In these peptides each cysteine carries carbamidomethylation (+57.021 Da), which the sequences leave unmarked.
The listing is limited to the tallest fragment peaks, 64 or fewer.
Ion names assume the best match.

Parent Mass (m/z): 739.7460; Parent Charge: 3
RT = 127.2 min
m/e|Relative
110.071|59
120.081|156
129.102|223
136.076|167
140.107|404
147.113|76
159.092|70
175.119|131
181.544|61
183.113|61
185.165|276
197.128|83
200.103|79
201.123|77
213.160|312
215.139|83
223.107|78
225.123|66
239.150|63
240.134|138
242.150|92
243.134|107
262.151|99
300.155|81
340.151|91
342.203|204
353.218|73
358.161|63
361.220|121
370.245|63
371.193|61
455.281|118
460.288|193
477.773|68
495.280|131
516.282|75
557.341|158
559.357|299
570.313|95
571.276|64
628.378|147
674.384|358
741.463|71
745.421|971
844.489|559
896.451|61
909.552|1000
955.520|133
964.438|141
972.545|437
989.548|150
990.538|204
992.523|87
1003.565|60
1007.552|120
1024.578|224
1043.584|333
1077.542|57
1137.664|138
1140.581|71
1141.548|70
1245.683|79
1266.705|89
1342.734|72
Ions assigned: 175.119 y1 | 262.151 y2 | 361.220 y3 | 460.288 y4 | 559.357 y5 | 674.384 y6 | 745.421 y7 | 844.489 y8 | 972.545 y9 | 1043.584 y10 | 1342.734 y12 | 370.245 b3 | 1245.683 b10 | 955.520 y9-NH3 | 477.773 y9-H2O++ | 239.150 b2-H2O | 240.134 b2-NH3 | 120.081 b2-H2O++ | 353.218 b3-NH3 | 516.282 b4-NH3 | 197.128 internal-TL-H2O | 200.103 internal-AQ | 215.139 internal-TL | 242.150 internal-LQ | 300.155 internal-DK(+56.03) | 371.193 internal-DK(+56.03)A | 136.076 Imm-Y
Best match: QKLYTLQDK(+56.03)AQVADVVVSR
Match probability: 90%
PTMs: propionylation on K9; Chemical formula: C98H165N27O31; Calculated monoisotopic mass: 2216.2165 Da; Mass error: -0.1 ppm; Backbone bonds with an ion: 12 of 18; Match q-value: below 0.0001; Residues the ladder does not order: Q1-L3, Y4-Q7, D8-K9

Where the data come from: The study covers Escherichia coli and Homo sapiens. Sample conditions: strain: A549; material: cells; treatment: no fixation; dose: 1 mM labeling reagent; time: 30 min labeling; medium: Ham's F-12K with 10% FBS. enzyme=trypsin. Spectra were recorded on Orbitrap Eclipse using HCD fragmentation.